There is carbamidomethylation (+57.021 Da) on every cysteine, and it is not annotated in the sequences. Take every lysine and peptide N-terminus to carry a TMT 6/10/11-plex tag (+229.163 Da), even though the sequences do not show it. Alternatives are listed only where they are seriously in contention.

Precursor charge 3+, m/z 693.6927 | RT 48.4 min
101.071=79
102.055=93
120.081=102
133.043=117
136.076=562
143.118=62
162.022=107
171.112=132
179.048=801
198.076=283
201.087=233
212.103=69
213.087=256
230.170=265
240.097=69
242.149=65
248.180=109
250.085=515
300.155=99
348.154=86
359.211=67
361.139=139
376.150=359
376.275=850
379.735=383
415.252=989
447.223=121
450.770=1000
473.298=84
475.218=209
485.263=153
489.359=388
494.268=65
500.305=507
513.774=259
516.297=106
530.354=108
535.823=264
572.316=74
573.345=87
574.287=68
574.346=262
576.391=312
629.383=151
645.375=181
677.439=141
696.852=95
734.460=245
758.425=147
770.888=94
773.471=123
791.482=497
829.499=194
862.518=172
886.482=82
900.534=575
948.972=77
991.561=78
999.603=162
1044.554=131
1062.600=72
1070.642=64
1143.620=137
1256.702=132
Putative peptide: AQSLEQTGVLPDYVVAC
Estimated confidence: 99%
PTMs: only the fixed ones
Formula: C88[13C]4H148N21[15N]O30S
Calculated monoisotopic mass: 2078.0557 Da
Mass error: +0.3 ppm
Matched intensity: 23%
Cleavages seen: 9 of 16
Protein match: Tryptophan synthase beta chain (trpB, A0ABX6NHZ3)
Residues: 219-235
Fragment assignments:
- Imm-Q, 101.07
- Imm-E, 102.06
- Imm-C(cam), 133.04
- Imm-Y, 136.08
- y1, 179.05
- cleaved tag, 230.17
- y2, 250.09
- b3, 516.30
- b4, 629.38
- b5, 758.43
- b6, 886.48
- b8, 1044.55
- b9, 1143.62
- b10, 1256.70

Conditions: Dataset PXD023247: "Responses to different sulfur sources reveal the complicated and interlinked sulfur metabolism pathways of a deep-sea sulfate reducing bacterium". Species of origin: Oceanidesulfovibrio marinus. Sample conditions: run type: fraction series; strain: CS1; material: cells. Protease: trypsin. Fragment spectra were generated by HCD and measured on Q Exactive Plus.